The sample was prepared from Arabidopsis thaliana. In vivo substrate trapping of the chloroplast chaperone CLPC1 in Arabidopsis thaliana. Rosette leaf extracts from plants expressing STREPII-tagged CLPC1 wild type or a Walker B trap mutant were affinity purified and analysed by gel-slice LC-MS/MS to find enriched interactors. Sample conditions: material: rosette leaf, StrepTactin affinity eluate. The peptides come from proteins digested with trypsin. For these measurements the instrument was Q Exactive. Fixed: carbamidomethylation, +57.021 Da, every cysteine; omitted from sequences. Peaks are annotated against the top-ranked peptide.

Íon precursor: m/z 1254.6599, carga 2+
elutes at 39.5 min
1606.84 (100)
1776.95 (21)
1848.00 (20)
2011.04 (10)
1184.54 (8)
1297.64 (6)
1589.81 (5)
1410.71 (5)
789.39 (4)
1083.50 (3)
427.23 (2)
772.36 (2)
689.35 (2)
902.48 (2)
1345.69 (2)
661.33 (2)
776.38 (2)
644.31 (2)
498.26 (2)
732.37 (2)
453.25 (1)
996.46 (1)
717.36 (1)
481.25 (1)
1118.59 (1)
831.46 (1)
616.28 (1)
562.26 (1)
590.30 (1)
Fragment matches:
689.35: y6
776.38: y7
996.46: y9
1083.50: y10
1184.54: y11
1297.64: y12
1410.71: y13
1606.84: y15
1776.95: y17
1848.00: y18
2011.04: y19
427.23: b5
498.26: b6
661.33: b7
732.37: b8
789.39: b9
902.48: b10
1589.81: y15-NH3
481.25: b6-NH3
644.31: b7-NH3
772.36: b9-NH3
Call: AAVNAAYAGIPVIITSGYSAENIDK
How sure: 0.99
Close rivals: none found
Modifications: none
Elemental formula: C112H178N28O37
Calculated monoisotopic mass: 2507.2908 Da
Share of listed intensity explained: 95%
Bonds covered: 13 of 24
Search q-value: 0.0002
Neutral mass: 2507.305 Da
Residues whose order the peaks leave open: A1-A5, P11-V12, G17-Y18, A20-K25